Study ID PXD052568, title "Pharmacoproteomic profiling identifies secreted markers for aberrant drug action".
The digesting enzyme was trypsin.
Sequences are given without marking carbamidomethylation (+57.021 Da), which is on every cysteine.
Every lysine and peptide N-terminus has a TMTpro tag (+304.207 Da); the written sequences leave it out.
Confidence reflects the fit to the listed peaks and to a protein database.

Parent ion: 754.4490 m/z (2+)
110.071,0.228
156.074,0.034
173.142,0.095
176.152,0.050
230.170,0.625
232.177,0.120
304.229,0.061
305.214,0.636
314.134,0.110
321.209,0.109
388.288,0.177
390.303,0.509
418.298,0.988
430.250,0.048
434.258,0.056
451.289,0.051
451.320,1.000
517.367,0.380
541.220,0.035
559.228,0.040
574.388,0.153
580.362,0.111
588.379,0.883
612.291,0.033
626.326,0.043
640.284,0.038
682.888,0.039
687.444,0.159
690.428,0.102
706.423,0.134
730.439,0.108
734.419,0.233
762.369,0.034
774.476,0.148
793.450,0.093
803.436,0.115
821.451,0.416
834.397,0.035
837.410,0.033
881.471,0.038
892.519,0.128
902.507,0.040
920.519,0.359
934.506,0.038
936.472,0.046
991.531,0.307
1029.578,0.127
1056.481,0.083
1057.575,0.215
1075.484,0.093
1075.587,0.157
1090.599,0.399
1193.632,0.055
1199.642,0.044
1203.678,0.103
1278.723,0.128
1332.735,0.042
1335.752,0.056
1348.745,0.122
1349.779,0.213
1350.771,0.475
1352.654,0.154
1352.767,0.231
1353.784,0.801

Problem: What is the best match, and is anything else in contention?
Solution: IVGCSVHK, probability 99%

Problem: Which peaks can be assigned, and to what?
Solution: 451.32 y1, 588.38 y2, 687.44 y3, 774.48 y4, 934.51 y5, 991.53 y6, 1090.60 y7, 418.30 b1, 517.37 b2, 574.39 b3, 734.42 b4, 821.45 b5, 920.52 b6, 1057.58 b7, 803.44 b5-H2O, 902.51 b6-H2O, 390.30 a1, 706.42 a4, 793.45 a5, 892.52 a6, 1029.58 a7, 110.07 immonium H, 305.21 tag ion

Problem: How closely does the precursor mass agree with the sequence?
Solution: The calculated m/z comes out at 754.4492, for an error of -0.2 ppm.

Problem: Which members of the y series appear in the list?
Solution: y1, y2, y3, y4, y5, y6 and y7.

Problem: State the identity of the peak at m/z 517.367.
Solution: m/z 517.367 is assigned as b2, that is, the first 2 residues (IV), charge 1+.